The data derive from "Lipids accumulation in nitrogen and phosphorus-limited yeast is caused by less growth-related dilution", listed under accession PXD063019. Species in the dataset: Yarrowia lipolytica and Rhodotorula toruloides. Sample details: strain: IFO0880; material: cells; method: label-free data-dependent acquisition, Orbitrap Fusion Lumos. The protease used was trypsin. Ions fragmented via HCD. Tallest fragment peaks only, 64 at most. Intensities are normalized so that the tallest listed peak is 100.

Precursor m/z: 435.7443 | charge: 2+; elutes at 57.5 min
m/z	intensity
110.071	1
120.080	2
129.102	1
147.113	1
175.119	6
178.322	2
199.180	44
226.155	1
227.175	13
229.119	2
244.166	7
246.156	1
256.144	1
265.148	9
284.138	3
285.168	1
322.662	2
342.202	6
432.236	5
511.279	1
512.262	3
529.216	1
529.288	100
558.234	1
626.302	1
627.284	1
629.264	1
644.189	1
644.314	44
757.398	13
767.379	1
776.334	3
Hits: {"LLDPWAR": "99%"}
Formula: C41H63N11O10
Theoretical neutral mass: 869.4759 Da
Mass error: -2.2 ppm
Matched intensity: 90%
Observed mass: 869.474 Da
Peptide ends: one end was not made by the enzyme
Explained peaks: 175.12: y1, 199.18: a2, 227.18: b2, 229.12: LD internal, 246.16: y2, 256.14: PW-CO internal, 265.15: y4 2+, 284.14: PW internal, 322.66: y5 2+, 342.20: b3, 432.24: y3, 511.28: y4-H2O, 512.26: y4-NH3, 529.29: y4, 626.30: y5-H2O, 627.28: y5-NH3, 644.31: y5, 757.40: y6